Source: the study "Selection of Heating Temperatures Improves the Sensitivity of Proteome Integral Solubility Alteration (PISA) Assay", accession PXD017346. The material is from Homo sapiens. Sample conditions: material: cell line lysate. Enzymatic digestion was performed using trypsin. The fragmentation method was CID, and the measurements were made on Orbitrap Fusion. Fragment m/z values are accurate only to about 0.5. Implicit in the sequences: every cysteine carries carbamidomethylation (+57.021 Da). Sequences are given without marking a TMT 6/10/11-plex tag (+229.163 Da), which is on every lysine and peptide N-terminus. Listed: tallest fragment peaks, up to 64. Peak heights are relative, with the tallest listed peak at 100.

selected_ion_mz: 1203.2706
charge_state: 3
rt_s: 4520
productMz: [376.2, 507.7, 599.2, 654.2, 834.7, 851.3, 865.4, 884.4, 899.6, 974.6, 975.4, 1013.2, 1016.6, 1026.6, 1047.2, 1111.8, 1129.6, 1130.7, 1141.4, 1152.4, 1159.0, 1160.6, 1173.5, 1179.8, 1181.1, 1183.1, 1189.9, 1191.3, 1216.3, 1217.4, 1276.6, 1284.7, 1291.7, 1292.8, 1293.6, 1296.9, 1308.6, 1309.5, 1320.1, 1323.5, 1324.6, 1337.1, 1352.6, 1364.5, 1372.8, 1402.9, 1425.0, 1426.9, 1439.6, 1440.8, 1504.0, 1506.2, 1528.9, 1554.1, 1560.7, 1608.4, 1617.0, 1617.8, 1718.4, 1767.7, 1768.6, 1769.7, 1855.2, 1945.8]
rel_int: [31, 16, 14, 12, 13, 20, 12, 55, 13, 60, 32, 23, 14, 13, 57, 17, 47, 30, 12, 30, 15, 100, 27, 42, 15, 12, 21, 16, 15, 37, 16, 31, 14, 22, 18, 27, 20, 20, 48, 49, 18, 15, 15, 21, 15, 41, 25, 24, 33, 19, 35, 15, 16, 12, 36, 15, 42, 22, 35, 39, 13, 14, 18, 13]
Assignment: YMNNITYYFDNVSSTELYSVDQELLK
Probability correct: 90%
Mods: only the fixed ones
Formula: C158[13C]8H249N33[15N]2O52S
Error: +1.5 ppm
Explained intensity: 39%
Backbone bonds with an ion: 11 of 25
Protein: La-related protein 1 (LARP1, Q6PKG0)
Precursor neutral mass: 3606.790 Da
Fragment annotation:
  1160.6 y8
  974.6 y6
  884.4 b12²⁺
  1323.5 y9
  1129.6 b7
  1617.0 b25²⁺
  1767.7 b12
  1504.0 b23²⁺
  1439.6 b9
  975.4 y6 13C
  376.2 y1
  1130.7 b7 13C
  1308.6 b20-H2O²⁺
  1324.6 y9 13C
  1608.4 y25²⁺
  1159.0 y18²⁺
  1768.6 b12 13C
  865.4 b5